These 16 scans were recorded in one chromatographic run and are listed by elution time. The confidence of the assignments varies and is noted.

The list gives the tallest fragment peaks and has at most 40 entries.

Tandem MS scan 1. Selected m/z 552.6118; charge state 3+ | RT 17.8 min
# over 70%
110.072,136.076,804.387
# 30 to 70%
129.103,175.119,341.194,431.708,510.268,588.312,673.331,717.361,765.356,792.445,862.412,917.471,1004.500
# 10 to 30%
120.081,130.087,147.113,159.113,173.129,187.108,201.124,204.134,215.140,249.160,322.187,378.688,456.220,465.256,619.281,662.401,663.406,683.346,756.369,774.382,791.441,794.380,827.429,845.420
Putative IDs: {"[Acetyl]-VRPDYTAQNLDHGK": "probable, 85%"}
Modified residues: acetylation on the N-terminus; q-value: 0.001; Taxon: Homo sapiens; Residues whose order the peaks leave open: V1-D4, N9-L10
What each peak is: 110.072 (imm(H)), 129.103 (y1-H2O+), 130.087 (y1-NH3+), 136.076 (imm(Y)), 147.113 (y1+), 187.108 (y2-NH3+), 204.134 (y2+), 341.194 (y3+), 378.688 (b6-H2O++), 456.220 (y4+), 510.268 (b4+), 673.331 (b5+), 683.346 (y6+), 756.369 (b6-H2O+), 774.382 (b6+), 794.380 (y7-NH3+), 845.420 (b7+)

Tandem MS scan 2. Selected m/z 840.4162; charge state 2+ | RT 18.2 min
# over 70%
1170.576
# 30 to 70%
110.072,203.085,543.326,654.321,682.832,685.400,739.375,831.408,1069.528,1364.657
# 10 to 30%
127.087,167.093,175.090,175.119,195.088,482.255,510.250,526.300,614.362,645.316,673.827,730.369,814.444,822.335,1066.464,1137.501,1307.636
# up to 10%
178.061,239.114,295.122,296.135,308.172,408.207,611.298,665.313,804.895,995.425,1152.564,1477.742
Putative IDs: {"AMIGHTD[Dehydrated]SAEAAPGTIR": "uncertain, 60%", "AMIGHTDS[Dehydrated]AEAAPGTIR": "outside chance, 30%"}
Taxon: Homo sapiens
What each peak is for the first candidate: 110.072 (imm(H)), 167.093 (GH-CO internal), 175.090 (a2+), 175.119 (y1+), 195.088 (GH internal), 203.085 (b2+), 239.114 (HT internal), 296.135 (GHT internal), 308.172 (IGH internal), 482.255 (a5+), 510.250 (b5+), 526.300 (y5-NH3+), 543.326 (y5+), 611.298 (b6+), 614.362 (y6+), 645.316 (y13-H2O++), 654.321 (y13++), 673.827 (y14-H2O++), 682.832 (y14++), 685.400 (y7+), 730.369 (y15-H2O++), 739.375 (y15++), 804.895 (y16++), 814.444 (y8+), 831.408 (prec-H2O++), 995.425 (b10+), 1066.464 (b11+), 1069.528 (y11+), 1137.501 (b12+), 1152.564 (y12-H2O+), 1170.576 (y12+), 1307.636 (y13+), 1364.657 (y14+), 1477.742 (y15+)

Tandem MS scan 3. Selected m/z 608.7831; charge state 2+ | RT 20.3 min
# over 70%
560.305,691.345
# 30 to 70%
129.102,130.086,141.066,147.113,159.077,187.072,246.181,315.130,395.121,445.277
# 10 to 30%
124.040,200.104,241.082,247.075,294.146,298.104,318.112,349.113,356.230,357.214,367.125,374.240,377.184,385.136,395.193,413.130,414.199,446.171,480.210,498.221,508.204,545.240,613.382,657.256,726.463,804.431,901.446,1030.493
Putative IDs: {"GEEN[Ammonia-loss]LMDAQVK": "favoured, 75%"}
What each peak is: 129.102 (y1-H2O+), 130.086 (y1-NH3+), 147.113 (y1+), 159.077 (a2+), 187.072 (b2+), 200.104 (AQ internal), 246.181 (y2+), 247.075 (MD internal), 298.104 (b3-H2O+), 315.130 (DAQ internal), 318.112 (MDA internal), 356.230 (y3-H2O+), 357.214 (y3-NH3+), 374.240 (y3+), 385.136 (a4+), 395.121 (b4-H2O+), 413.130 (b4+), 414.199 (DAQV internal), 445.277 (y4+), 446.171 (MDAQ internal), 508.204 (b5-H2O+), 560.305 (y5+), 657.256 (b6+), 691.345 (y6+), 804.431 (y7+), 901.446 (y8+), 1030.493 (y9+)

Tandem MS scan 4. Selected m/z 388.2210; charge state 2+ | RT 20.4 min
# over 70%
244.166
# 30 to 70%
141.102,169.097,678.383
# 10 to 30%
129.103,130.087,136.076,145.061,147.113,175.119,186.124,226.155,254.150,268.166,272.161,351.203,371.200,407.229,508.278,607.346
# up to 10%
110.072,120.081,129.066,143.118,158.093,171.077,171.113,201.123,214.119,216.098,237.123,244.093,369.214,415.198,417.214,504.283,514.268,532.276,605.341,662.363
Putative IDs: {"PAVTYPK": "secure, 99%"}
Modified residues: none; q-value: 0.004; Taxon: Homo sapiens; Cleavage: one end was not made by the enzyme; Residues whose order the peaks leave open: none
What each peak is: 129.103 (y1-H2O+), 130.087 (y1-NH3+), 136.076 (imm(Y)), 141.102 (a2+), 143.118 (AV-CO internal), 147.113 (y1+), 169.097 (b2+), 171.113 (AV internal), 201.123 (VT internal), 226.155 (y2-H2O+), 244.166 (y2+), 254.150 (AVT-H2O internal), 268.166 (b3+), 272.161 (AVT internal), 351.203 (b4-H2O+), 369.214 (b4+), 407.229 (y3+), 504.283 (a5+), 508.278 (y4+), 514.268 (b5-H2O+), 532.276 (b5+), 607.346 (y5+), 678.383 (y6+)

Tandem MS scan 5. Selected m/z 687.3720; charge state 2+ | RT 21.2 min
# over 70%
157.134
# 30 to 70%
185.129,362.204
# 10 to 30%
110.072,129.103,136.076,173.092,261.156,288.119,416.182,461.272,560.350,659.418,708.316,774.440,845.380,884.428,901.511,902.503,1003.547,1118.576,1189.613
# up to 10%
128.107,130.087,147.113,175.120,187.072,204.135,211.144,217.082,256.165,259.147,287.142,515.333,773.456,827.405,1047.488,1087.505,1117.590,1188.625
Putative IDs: {"AIADTGAN[Deamidated]VVVTGGK": "probable, 95%"}
Modified residues: deamidation on N8; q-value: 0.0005; Taxon: Homo sapiens; Residues whose order the peaks leave open: A1-I2, G6-A7
What each peak is: 129.103 (y1-H2O+), 130.087 (y1-NH3+), 147.113 (y1+), 157.134 (a2+), 185.129 (b2+), 187.072 (AD internal), 204.135 (y2+), 217.082 (DT internal), 256.165 (b3+), 261.156 (y3+), 288.119 (ADT internal), 362.204 (y4+), 461.272 (y5+), 560.350 (y6+), 659.418 (y7+), 774.440 (y8+), 902.503 (y10+), 1003.547 (y11+), 1118.576 (y12+), 1189.613 (y13+)

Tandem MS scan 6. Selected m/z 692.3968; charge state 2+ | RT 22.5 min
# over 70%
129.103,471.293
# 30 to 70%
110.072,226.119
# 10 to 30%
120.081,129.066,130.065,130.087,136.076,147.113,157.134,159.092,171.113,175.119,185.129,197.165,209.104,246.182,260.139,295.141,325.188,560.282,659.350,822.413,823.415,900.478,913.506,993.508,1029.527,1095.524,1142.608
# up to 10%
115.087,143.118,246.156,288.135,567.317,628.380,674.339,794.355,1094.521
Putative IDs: {"KILEDNSIPQVK": "secure, 99%"}
Modified residues: none; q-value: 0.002; Taxon: Homo sapiens; Cleavage: one end was not made by the enzyme; Residues whose order the peaks leave open: K1-I2, D5-I8, P9-Q10
What each peak is: 129.103 (y1-H2O+), 130.087 (y1-NH3+), 147.113 (y1+), 246.182 (y2+), 325.188 (PQV internal), 471.293 (y4+), 900.478 (y8+), 913.506 (b8+), 1029.527 (y9+), 1142.608 (y10+)

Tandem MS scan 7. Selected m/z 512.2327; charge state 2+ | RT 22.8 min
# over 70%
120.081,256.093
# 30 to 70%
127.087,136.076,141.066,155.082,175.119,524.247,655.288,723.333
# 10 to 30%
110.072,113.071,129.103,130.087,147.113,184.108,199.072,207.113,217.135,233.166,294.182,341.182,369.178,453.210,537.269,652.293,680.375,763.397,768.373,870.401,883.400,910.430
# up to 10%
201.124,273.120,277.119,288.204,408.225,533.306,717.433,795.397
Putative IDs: {"[Delta:H(2)C(2)]-GGDLMAYDR": "probable, 85%"}
Modified residues: an acetaldehyde adduct on the N-terminus; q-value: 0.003; Taxon: Homo sapiens; Residues whose order the peaks leave open: G1-G2, Y7-D8
What each peak is: 113.071 (a2+), 136.076 (imm(Y)), 141.066 (b2+), 175.119 (y1+), 256.093 (b3+), 273.120 (y2-NH3+), 341.182 (a4+), 369.178 (b4+), 453.210 (y3+), 524.247 (y4+), 655.288 (y5+), 768.373 (y6+), 883.400 (y7+)

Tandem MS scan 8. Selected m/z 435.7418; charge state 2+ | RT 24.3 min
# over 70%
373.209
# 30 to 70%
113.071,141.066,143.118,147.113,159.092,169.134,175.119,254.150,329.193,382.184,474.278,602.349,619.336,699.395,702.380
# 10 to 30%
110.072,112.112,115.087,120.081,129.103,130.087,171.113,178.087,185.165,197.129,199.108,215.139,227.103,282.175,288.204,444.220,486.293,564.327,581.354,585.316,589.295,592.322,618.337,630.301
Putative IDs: {"[Delta:H(2)C(2)]-GGIMLPEK": "probable, 85%"}
Modified residues: an acetaldehyde adduct on the N-terminus; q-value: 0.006; Taxon: Homo sapiens; Residues whose order the peaks leave open: G1-G2, P6-E7
What each peak is: 113.071 (a2+), 129.103 (y1-H2O+), 130.087 (y1-NH3+), 141.066 (b2+), 147.113 (y1+), 254.150 (b3+), 373.209 (y3+), 486.293 (y4+)

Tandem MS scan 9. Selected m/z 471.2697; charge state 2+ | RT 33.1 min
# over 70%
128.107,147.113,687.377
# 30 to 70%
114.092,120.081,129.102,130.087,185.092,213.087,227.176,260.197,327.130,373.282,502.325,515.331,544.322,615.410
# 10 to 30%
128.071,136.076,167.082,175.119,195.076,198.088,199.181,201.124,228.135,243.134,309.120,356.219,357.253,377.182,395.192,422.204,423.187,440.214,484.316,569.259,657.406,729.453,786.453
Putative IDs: {"[Delta:H(2)C(2)]-EGNLELLK": "probable, 85%"}
Modified residues: an acetaldehyde adduct on the N-terminus; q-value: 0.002; Taxon: Homo sapiens; Residues whose order the peaks leave open: E1-G2
What each peak is: 128.071 (a1+), 129.102 (y1-H2O+), 130.087 (y1-NH3+), 147.113 (y1+), 185.092 (a2+), 195.076 (b2-H2O+), 199.181 (LL-CO internal), 213.087 (b2+), 227.176 (LL internal), 228.135 (NL internal), 243.134 (LE internal), 260.197 (y2+), 309.120 (b3-H2O+), 327.130 (b3+), 356.219 (LEL internal), 373.282 (y3+), 422.204 (b4-H2O+), 423.187 (b4-NH3+), 440.214 (b4+), 484.316 (y4-H2O+), 502.325 (y4+), 569.259 (b5+), 615.410 (y5+), 729.453 (y6+)

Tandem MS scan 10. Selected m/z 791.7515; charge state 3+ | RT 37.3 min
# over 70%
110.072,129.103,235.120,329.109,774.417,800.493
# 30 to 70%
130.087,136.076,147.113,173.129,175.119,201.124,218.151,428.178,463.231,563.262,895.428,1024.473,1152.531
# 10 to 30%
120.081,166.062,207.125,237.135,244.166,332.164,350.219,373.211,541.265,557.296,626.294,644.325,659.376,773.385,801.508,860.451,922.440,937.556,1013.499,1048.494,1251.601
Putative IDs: {"[Acetyl]-DGNVLLHEM[Oxidation]QIQHPTASLIAK": "uncertain, 40%"}
What each peak is: 110.072 (imm(H)), 129.103 (y1-H2O+), 130.087 (y1-NH3+), 147.113 (y1+), 201.124 (y2-NH3+), 207.125 (HP-CO internal), 218.151 (y2+), 235.120 (HP internal), 329.109 (b3+), 373.211 (TASL internal), 428.178 (b4+), 541.265 (b5+), 773.385 (b7-H2O+), 800.493 (y8+), 860.451 (y15++), 937.556 (y9+), 1013.499 (b18-NH3++)

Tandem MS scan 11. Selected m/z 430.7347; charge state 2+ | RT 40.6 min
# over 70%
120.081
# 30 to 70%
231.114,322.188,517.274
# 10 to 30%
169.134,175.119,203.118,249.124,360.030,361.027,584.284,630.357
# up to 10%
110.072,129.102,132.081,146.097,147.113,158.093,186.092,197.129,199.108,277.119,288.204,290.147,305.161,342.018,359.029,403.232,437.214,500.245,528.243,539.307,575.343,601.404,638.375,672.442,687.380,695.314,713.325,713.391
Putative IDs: {"[Delta:H(2)C(2)]-FGLNIDR": "probable, 85%"}
Modified residues: an acetaldehyde adduct on the N-terminus; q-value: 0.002; Taxon: Homo sapiens; Residues whose order the peaks leave open: none
What each peak is: 120.081 (imm(F)), 146.097 (a1+), 158.093 (y1-NH3+), 175.119 (y1+), 203.118 (a2+), 231.114 (b2+), 290.147 (y2+), 403.232 (y3+), 500.245 (y4-NH3+), 517.274 (y4+), 630.357 (y5+), 687.380 (y6+)

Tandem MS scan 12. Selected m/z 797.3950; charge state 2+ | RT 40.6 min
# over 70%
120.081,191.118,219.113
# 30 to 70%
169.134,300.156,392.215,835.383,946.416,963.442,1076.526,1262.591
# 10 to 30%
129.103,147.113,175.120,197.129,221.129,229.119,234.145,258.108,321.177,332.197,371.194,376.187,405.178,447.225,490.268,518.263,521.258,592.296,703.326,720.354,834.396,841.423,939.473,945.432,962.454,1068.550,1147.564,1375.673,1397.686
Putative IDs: {"AFLDALQN[Deamidated]QAEASSK": "secure, 98%"}
Modified residues: deamidation on N8; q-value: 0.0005; Taxon: Homo sapiens; Residues whose order the peaks leave open: A1-F2
What each peak is: 120.081 (imm(F)), 129.103 (y1-H2O+), 147.113 (y1+), 191.118 (a2+), 219.113 (b2+), 229.119 (LD internal), 234.145 (y2+), 300.156 (LDA internal), 321.177 (y3+), 332.197 (b3+), 376.187 (FLD internal), 392.215 (y4+), 447.225 (b4+), 490.268 (a5+), 518.263 (b5+), 521.258 (y5+), 592.296 (y6+), 703.326 (y7-NH3+), 720.354 (y7+), 835.383 (y8+), 945.432 (y9-H2O+), 946.416 (y9-NH3+), 963.442 (y9+), 1076.526 (y10+), 1147.564 (y11+), 1262.591 (y12+), 1375.673 (y13+)

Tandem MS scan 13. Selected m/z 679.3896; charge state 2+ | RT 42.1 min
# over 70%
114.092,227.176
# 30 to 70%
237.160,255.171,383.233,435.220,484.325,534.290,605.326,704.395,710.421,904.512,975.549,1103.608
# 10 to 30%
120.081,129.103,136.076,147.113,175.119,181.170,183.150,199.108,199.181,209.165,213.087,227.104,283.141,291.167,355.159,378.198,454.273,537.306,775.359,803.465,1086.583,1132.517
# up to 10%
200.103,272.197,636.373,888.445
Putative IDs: {"[Acetyl]-VLQATVVAVGSGSK": "favoured, 75%"}
What each peak is: 114.092 (a1+), 129.103 (y1-H2O+), 147.113 (y1+), 200.103 (QA internal), 227.176 (a2+), 237.160 (b2-H2O+), 255.171 (b2+), 291.167 (y3+), 378.198 (y4+), 383.233 (b3+), 435.220 (y5+), 534.290 (y6+), 537.306 (b5-H2O+), 605.326 (y7+), 636.373 (b6-H2O+), 704.395 (y8+), 803.465 (y9+), 904.512 (y10+), 975.549 (y11+), 1086.583 (y12-NH3+), 1103.608 (y12+)

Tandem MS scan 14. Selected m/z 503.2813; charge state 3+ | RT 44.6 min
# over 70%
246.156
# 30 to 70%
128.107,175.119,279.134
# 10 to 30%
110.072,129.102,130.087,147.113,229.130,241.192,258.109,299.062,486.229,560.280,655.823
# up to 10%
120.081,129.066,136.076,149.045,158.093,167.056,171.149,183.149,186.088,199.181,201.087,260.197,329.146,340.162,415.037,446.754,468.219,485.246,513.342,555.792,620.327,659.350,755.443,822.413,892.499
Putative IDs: {"[Acetyl]-LLEAFHNQGPVIK": "favoured, 70%"}
What each peak is: 110.072 (imm(H)), 120.081 (imm(F)), 128.107 (a1+), 129.102 (y1-H2O+), 130.087 (y1-NH3+), 147.113 (y1+), 241.192 (a2+), 260.197 (y2+), 446.754 (y8++), 513.342 (y5+), 620.327 (y11++), 755.443 (y7+), 892.499 (y8+)

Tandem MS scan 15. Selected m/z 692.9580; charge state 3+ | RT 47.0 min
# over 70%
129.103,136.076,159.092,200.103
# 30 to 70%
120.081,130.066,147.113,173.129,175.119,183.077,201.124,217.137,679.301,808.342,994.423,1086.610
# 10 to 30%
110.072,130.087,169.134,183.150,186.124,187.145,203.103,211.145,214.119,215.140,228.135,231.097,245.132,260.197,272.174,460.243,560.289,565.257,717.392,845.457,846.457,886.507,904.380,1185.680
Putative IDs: {"TEADMEEYIWENSSSER picked at isotope +1": "probable, 90%"}
Modified residues: none; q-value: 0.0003; Taxon: Homo sapiens; Residues whose order the peaks leave open: T1-E2, A3-I9, S13-E16
What each peak is: 136.076 (imm(Y)), 159.092 (imm(W)), 175.119 (y1+), 203.103 (a2+), 231.097 (b2+), 565.257 (y5+), 679.301 (y6+), 808.342 (y7+), 994.423 (y8+)

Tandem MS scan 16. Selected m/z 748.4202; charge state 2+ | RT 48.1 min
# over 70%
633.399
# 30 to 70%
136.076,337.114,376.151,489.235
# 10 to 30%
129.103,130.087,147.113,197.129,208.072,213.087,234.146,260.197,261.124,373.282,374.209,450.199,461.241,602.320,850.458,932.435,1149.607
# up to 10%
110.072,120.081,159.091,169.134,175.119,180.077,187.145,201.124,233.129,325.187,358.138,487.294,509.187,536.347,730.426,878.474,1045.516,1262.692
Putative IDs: {"[Delta:H(2)C(2)]-LGWVRPDLGELSK": "outside chance, 35%"}
What each peak is: 129.103 (y1-H2O+), 130.087 (y1-NH3+), 147.113 (y1+), 159.091 (imm(W)), 169.134 (a2+), 197.129 (b2+), 234.146 (y2+), 850.458 (b7+), 1149.607 (b10+), 1262.692 (b11+)

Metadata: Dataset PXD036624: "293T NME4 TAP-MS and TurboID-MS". The sample was prepared from Homo sapiens. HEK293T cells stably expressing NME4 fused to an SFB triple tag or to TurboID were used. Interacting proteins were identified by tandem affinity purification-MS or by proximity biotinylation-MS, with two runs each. Recorded for this sample: strain: HEK293T; material: cells; treatment: bait: NME4. The peptides result from digestion with trypsin. Spectra were recorded on Q Exactive HF using HCD fragmentation.